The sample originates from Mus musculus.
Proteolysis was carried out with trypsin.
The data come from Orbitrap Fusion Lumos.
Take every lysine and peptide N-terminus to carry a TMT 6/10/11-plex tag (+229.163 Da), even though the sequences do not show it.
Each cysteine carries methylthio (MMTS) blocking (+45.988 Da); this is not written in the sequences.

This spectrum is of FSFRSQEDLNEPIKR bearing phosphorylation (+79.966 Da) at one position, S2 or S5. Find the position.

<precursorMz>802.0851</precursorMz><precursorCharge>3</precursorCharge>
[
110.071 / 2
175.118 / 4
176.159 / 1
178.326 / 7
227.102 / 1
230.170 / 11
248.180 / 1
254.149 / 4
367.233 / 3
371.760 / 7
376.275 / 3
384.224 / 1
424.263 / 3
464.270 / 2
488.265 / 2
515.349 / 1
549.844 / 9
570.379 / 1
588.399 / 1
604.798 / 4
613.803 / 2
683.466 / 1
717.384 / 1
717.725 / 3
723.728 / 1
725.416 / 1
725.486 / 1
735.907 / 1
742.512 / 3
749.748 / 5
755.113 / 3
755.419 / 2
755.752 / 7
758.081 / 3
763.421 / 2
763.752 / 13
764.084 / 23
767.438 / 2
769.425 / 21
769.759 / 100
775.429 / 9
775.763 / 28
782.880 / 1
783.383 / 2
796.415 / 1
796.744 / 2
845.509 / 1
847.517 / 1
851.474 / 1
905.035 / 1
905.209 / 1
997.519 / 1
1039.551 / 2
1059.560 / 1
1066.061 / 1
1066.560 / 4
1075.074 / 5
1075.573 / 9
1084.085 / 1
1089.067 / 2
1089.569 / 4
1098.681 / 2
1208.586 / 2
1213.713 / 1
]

The modification is placed on S5, which gives FSFRS(ph)QEDLNEPIKR. b4 2+ at 384.224, b2 at 464.270 and b4 at 767.438: consistent with S5, not with S2.

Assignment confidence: 99%
Marked peaks:
mz,ion
175.118,y1
742.512,y4
371.760,y4 2+
1098.681,y7
549.844,y7 2+
1213.713,y8
735.907,y10 2+
464.270,b2
767.438,b4
384.224,b4 2+
515.349,y2-NH3
725.486,y4-NH3
1208.586,b8-H3PO4
604.798,b8-H3PO4 2+
782.880,b11-H3PO4 2+
769.425,precursor-H3PO4 3+
796.415,precursor-NH3 3+
230.170,cleaved tag
783.383,b11-H3PO4 2+ M+1
796.744,precursor-NH3 3+ M+1